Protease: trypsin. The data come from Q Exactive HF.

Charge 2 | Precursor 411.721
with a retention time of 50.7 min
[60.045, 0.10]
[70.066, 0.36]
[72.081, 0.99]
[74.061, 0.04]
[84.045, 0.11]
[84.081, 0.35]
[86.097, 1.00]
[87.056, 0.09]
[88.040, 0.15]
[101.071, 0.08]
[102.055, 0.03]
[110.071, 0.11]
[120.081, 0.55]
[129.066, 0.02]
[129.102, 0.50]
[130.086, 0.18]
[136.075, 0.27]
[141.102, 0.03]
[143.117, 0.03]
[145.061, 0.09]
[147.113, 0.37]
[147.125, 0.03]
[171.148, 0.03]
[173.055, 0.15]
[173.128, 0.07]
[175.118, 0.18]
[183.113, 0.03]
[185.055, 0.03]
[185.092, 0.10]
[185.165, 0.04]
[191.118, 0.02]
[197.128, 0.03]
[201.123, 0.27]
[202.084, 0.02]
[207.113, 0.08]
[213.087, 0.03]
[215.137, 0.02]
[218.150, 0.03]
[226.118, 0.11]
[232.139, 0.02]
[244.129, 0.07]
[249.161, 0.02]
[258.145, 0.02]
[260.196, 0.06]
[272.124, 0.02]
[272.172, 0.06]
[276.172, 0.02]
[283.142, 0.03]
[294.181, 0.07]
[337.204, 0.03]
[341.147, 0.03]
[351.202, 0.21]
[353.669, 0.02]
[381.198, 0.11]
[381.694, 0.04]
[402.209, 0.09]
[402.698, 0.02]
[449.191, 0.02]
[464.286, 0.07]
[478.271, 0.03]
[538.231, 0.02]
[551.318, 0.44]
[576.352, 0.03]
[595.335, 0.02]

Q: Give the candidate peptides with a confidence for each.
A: DGVSLGFK (99%)

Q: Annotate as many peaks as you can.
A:
* 60.045 = S immonium
* 72.081 = V immonium
* 84.081 = K-NH3 immonium
* 86.097 = L/I immonium
* 88.040 = a1
* 120.081 = F immonium
* 129.102 = y1-H2O
* 130.086 = y1-NH3
* 145.061 = a2
* 147.113 = y1
* 173.055 = b2
* 173.128 = internal SL-CO
* 183.113 = internal SL-H2O
* 201.123 = internal SL
* 244.129 = a3
* 258.145 = internal SLG
* 272.124 = b3
* 276.172 = y2-H2O
* 294.181 = y2
* 341.147 = b4-H2O
* 351.202 = y3
* 464.286 = y4
* 551.318 = y5

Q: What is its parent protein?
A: Peptidyl-prolyl cis-trans isomerase (100119486, A0A7M7J2R2), residues 60 to 67.

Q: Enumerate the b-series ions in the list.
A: b2 and b3.